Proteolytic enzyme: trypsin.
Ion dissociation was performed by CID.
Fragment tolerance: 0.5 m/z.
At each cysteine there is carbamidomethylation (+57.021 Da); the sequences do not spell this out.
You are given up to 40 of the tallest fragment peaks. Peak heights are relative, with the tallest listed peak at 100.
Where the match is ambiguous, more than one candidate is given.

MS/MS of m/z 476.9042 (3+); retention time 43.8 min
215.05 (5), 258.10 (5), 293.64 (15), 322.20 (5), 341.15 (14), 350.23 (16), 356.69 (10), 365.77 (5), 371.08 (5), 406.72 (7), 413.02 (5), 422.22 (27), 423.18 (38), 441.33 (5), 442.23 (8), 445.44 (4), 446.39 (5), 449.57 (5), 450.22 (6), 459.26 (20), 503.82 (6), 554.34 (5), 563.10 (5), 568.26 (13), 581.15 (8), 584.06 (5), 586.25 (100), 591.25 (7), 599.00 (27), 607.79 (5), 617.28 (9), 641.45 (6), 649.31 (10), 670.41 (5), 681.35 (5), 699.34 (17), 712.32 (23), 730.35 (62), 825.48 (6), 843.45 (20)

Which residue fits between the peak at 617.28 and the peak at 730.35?
They sit 113.07 apart, and that matches leucine or isoleucine (L/I) (residue mass 113.08).

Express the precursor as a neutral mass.
That works out to 1427.691 Da: (m/z − 1.00728) × 3.

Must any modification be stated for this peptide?
Yes. To be listed: oxidation on M11.

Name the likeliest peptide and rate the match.
ITEDGTLLYTM(ox)R (99%)

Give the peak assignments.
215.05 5 b(2)
258.10 5 unknown
293.64 15 y(4) 2+
322.20 5 y(2)
341.15 14 unknown
350.23 16 y(5) 2+
356.69 10 b(7)-H2O 2+
365.77 5 b(7) 2+
371.08 5 unknown
406.72 7 y(6) 2+
413.02 5 unknown
422.22 27 b(8) 2+
423.18 38 y(3)
441.33 5 unknown
442.23 8 unknown
445.44 4 unknown
446.39 5 unknown
449.57 5 unknown
450.22 6 unknown
459.26 20 b(4)
503.82 6 b(9) 2+
554.34 5 b(10) 2+
563.10 5 unknown
568.26 13 y(4)-H2O
581.15 8 unknown
584.06 5 unknown
586.25 100 y(4)
591.25 7 unknown
599.00 27 y(10)-H2O 2+
607.79 5 y(10) 2+
617.28 9 b(6)
641.45 6 unknown
649.31 10 y(11)-H2O 2+
670.41 5 unknown
681.35 5 y(5)-H2O
699.34 17 y(5)
712.32 23 b(7)-H2O
730.35 62 b(7)
825.48 6 b(8)-H2O
843.45 20 b(8)

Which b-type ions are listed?
b2, b4, b6, b7, b8, b9 and b10.

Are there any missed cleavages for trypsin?
None present.

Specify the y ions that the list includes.
y2, y3, y4, y5, y6 and y10.

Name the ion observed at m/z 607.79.
What appears at m/z 607.79 is y(10) 2+, namely the last 10 residues (EDGTLLYTMR), charge 2+.